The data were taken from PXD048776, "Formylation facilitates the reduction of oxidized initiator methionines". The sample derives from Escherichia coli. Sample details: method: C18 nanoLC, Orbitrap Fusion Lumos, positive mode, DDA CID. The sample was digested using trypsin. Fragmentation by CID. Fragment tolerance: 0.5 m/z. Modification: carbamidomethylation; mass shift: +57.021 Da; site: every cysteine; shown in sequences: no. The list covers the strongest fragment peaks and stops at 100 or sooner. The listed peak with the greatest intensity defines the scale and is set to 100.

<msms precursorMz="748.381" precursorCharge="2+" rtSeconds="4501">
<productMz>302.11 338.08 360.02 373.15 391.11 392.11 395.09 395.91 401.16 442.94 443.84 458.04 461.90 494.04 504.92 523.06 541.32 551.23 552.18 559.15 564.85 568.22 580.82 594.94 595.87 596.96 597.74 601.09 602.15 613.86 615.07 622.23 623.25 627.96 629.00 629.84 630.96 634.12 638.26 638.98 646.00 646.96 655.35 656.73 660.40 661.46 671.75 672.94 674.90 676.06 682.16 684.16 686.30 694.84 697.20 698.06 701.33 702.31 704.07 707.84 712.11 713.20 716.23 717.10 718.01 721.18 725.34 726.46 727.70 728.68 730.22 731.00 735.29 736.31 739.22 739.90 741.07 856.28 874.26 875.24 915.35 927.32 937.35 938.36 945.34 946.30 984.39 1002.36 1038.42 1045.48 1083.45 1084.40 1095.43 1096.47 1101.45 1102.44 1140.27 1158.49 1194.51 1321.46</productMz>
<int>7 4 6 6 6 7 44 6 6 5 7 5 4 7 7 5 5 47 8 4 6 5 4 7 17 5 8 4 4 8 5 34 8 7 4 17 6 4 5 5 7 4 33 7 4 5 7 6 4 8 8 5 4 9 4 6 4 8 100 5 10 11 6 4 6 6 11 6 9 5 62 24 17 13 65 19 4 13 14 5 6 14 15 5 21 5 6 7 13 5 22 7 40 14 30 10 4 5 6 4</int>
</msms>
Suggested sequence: SVDVGTW[Oxidation]IAGVGYR - 90%
PTMs: oxidation on W7; Formula: C67H102N18O21; Share of listed intensity explained: 49%; Cleavages seen: 12 of 13; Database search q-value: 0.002; Precursor neutral mass: 1494.747 Da; Residues whose order the peaks leave open: S1-V2
Annotation:
739.22  precursor-H2O(2+)
551.23  y5
395.09  y3
1095.43  y10
622.23  y6
655.35  y12(2+)
1101.45  b11
1083.45  b11-H2O
945.34  b9
735.29  y7
937.35  y8
874.26  b8
927.32  b9-H2O
1096.47  y10 isotope
1038.42  y9
856.28  b8-H2O
1102.44  b11 isotope
623.25  y6 isotope
597.74  y11(2+)
552.18  y5 isotope
302.11  b3
1084.40  b11-H2O isotope
1002.36  b10
1194.51  y11
401.16  b4
373.15  a4
395.91  y3 isotope
984.39  b10-H2O
938.36  y8 isotope
875.24  b8 isotope
1158.49  b12
946.30  b9 isotope
458.04  b5
559.15  b6
338.08  y2
1321.46  b13